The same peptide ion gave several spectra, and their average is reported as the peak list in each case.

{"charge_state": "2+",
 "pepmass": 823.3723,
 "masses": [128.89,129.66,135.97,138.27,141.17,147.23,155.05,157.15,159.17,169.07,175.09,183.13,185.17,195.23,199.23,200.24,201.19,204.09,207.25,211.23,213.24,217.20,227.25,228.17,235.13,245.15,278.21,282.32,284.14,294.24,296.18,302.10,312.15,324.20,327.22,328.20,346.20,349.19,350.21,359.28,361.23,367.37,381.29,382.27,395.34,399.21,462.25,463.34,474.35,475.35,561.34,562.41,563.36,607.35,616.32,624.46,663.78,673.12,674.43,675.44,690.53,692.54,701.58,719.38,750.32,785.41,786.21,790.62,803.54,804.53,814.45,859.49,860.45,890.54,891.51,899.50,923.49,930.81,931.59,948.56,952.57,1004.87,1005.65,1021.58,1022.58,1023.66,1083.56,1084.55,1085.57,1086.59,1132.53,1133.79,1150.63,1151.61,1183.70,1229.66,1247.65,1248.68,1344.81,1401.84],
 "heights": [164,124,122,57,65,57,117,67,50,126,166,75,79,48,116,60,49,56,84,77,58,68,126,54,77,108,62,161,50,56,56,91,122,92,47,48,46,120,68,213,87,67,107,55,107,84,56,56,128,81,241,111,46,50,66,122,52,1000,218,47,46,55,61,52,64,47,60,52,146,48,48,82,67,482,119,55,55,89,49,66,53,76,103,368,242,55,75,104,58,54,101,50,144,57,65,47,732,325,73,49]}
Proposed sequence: DEGPPEMSEISDAIR [99%]
Calculated monoisotopic mass: 1644.7301 Da
Backbone bonds with an ion: 12 of 14
Order not shown by the fragments: D1-E2, A13-I14
Peak annotations: 175.09 (y1); 359.28 (y3); 474.35 (y4); 561.34 (y5); 674.43 (y6); 803.54 (y7); 890.54 (y8); 1021.58 (y9); 1150.63 (y10); 1247.65 (y11); 624.46 (y11++); 1344.81 (y12); 673.12 (y12++); 1401.84 (y13); 245.15 (b2); 302.10 (b3); 399.21 (b4); 157.15 (y1-H2O); 785.41 (y7-H2O); 1132.53 (y10-H2O); 1229.66 (y11-H2O); 227.25 (b2-H2O); 284.14 (b3-H2O); 381.29 (b4-H2O); 607.35 (b6-H2O); 217.20 (a2); 814.45 (precursor-H2O++); 562.41 (y5 iso1); 675.44 (y6 iso1); 804.53 (y7 iso1); 891.51 (y8 iso1); 1022.58 (y9 iso1); 1151.61 (y10 iso1); 1248.68 (y11 iso1)

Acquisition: Origin (species): Zea mays. MS2 fragmentation method: HCD. Fragment masses are of low resolution, good to about 0.5 m/z.